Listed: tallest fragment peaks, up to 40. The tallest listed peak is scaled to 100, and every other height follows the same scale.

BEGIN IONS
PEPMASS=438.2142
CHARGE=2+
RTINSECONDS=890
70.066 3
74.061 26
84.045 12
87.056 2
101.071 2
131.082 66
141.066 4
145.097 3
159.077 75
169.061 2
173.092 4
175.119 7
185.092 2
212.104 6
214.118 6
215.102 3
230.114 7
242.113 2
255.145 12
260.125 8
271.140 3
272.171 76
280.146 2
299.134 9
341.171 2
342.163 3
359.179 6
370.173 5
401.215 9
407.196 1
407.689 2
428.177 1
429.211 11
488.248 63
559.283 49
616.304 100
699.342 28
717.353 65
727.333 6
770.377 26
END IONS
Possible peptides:
* SATGASEPR - 0.99
Calculated monoisotopic mass: 874.4145 Da
Mass error: -0.7 ppm
Intensity explained: 96%
Bond coverage: 7 of 8
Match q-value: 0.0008
Observed mass: 874.414 Da
Fragment assignments: y6 at 616.304, y2 at 272.171, b2 at 159.077, a2 at 131.082, y7 at 717.353, y4 at 488.248, y5 at 559.283, y7-H2O at 699.342, imm(T) at 74.061, y8-H2O at 770.377, imm(E-H2O) at 84.045, y2-NH3 at 255.145, prec-H2O++ at 429.211, b4-H2O at 299.134, y3 at 401.215, b3 at 260.125, int. ATG at 230.114, y1 at 175.119, int. ATG-H2O at 212.104, y7++ at 359.179, b5-H2O at 370.173, int. AT at 173.092, b2-H2O at 141.066, y5-H2O++ at 271.140, imm(P) at 70.066, int. AT-CO at 145.097, b3-H2O at 242.113, y5++ at 280.146

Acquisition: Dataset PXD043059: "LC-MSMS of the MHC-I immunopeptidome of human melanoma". Organism(s): Homo sapiens. Sample conditions: extract: MHC class I immunoprecipitated peptides. Protease digestion: not performed. Which instrument? orbitrap.